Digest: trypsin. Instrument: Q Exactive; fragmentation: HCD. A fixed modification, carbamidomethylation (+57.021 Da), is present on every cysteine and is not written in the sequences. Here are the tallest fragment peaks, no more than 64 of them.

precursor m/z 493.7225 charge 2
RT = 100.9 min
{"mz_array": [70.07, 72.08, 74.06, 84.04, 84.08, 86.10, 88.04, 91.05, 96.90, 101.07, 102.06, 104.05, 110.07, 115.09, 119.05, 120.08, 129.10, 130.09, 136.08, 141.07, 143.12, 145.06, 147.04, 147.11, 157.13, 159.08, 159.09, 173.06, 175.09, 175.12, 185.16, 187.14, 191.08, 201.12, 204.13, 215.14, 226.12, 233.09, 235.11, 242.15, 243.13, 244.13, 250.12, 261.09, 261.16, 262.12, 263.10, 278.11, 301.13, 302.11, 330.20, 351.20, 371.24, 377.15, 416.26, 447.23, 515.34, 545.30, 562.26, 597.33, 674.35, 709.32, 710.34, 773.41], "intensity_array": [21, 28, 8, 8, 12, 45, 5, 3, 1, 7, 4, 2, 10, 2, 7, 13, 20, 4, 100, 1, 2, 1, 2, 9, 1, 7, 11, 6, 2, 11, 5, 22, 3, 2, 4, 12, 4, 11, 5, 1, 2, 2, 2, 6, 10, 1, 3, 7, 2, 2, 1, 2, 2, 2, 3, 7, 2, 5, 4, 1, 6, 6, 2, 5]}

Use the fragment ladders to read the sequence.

For the precursor at m/z 493.7225 in charge state 2+, the neutral mass is 985.430 Da.

y series, read from the C-terminus, beginning at water plus a proton (19.018):
y1 147.11: +128.09 = K
y2 261.16: +114.05 = N
y3 447.23: +186.07 = W
y4 562.26: +115.03 = D
y5 709.32: +147.06 = F
Going from the last y ion to the whole peptide (MH+): 277.12 = a gap, perhaps N + Y

From these steps alone: (277.12 Da)FDWNK.

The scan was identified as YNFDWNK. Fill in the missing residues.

YN accounts for the 277.12 gap (calc. 277.106).
The whole peptide comes to 985.429 Da, against 985.430 measured.

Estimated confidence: 0.99
Interpreted peaks:
- 136.08: imm. Y
- 129.10: y1-H2O
- 120.08: imm. F
- 84.08: imm. K-NH3
- 159.09: imm. W
- 261.16: y2
- 147.11: y1
- 447.23: y3
- 278.11: b2
- 709.32: y5
- 261.09: b2-NH3
- 88.04: imm. D
- 130.09: y1-NH3
- 562.26: y4
- 377.15: internal-NFD
- 244.13: y2-NH3
- 250.12: a2